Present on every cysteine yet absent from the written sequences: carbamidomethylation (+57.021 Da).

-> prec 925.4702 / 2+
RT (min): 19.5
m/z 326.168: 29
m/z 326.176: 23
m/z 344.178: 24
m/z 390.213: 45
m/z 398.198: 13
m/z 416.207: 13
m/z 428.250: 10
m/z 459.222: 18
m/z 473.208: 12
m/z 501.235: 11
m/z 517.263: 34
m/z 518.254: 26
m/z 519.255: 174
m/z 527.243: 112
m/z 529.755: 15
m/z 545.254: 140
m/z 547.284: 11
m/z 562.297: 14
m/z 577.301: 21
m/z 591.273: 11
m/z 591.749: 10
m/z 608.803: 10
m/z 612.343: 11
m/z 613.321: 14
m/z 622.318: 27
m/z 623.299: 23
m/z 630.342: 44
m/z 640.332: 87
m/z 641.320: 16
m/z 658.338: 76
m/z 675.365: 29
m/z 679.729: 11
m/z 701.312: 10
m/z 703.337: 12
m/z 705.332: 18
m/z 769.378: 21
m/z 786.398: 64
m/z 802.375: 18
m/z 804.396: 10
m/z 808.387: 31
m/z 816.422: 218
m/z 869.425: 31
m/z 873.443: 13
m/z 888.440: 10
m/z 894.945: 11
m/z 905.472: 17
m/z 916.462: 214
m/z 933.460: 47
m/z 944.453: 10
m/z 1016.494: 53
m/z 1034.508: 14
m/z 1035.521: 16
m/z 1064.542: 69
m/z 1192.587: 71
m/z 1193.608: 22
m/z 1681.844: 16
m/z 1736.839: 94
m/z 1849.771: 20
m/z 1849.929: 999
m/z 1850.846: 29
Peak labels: 390.213 (y3 +WGK), 519.255 (y4 +E), 816.422 (y7 +PTV), 1064.542 (y9 +FT), 1192.587 (y10 +Q), 1736.839 (y15), 344.178 (b3 +ITE), 545.254 (b5 +NS), 658.338 (b6 +I), 786.398 (b7 +Q), 933.460 (b8 +F), 1034.508 (b9 +T), 326.168 (b3-H2O), 527.243 (b5-H2O), 640.332 (b6-H2O), 641.320 (b6-NH3), 769.378 (b7-NH3), 1016.494 (b9-H2O), 517.263 (a5), 630.342 (a6), 905.472 (a8), 916.462 (parent-H2O 2+), 1849.929 (parent), 1035.521 (b9 isotope)
Assignment: ITENSIQFTPTVEWGK, 0.99
Modified residues: none
Calculated mass: 1848.9258 Da
Intensity explained: 82%
Backbone bonds with an ion: 9 of 15
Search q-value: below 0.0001

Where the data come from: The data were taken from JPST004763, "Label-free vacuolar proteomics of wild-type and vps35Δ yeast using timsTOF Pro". In terms of species, the sample is from Saccharomyces cerevisiae. Isolated vacuoles digested with the iST kit; label-free DDA-PASEF on a timsTOF Pro; searched against UniProt yeast with PEAKS Studio X at 1% FDR. The sample: strain: BY4741; material: isolated vacuoles; genotype: vps35 deletion; time: stationary phase. The protease here was trypsin. MS/MS acquired on timsTOF Pro.